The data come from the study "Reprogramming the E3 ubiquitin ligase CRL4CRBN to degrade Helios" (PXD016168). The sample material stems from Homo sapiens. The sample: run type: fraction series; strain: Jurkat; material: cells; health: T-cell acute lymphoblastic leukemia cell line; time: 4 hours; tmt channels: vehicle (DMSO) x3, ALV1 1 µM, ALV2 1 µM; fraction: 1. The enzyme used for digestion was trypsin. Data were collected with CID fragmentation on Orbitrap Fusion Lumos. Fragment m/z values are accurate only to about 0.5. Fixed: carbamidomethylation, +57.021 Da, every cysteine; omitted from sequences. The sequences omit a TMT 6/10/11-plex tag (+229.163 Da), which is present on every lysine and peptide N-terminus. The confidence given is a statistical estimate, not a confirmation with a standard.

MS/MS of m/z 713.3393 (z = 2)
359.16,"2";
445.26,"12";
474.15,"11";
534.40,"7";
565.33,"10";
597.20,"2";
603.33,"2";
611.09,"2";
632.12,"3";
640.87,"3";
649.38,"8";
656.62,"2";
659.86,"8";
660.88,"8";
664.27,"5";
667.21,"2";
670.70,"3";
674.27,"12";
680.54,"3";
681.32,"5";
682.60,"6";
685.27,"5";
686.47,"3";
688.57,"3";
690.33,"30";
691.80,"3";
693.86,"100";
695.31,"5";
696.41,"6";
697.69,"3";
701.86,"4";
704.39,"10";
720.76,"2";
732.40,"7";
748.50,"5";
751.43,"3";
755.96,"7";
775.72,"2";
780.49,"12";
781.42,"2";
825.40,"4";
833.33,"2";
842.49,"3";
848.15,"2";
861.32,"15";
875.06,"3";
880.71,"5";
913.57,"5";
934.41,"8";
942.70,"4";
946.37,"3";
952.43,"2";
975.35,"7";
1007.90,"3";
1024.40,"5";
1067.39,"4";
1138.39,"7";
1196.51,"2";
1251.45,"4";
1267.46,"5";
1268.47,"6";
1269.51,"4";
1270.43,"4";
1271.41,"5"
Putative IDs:
  EDT(fo)EEYNLR, probable
Theoretical neutral mass: 1424.6622 Da
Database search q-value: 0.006
Protein match: Heterogeneous nuclear ribonucleoprotein A3 (HNRNPA3, P51991)
Residues: 135-143
Protein's organism: Homo sapiens
Observed mass: 1424.664 Da
Matched peaks: [(359.16, "b1"), (474.15, "b2"), (565.33, "y4"), (603.33, "b3"), (693.86, "y5"), (704.39, "precursor-H2O^2"), (732.40, "b4"), (833.33, "a5"), (861.32, "b5"), (934.41, "y7-H2O"), (952.43, "y7"), (1024.40, "b6"), (1067.39, "y8"), (1138.39, "b7"), (1251.45, "b8")]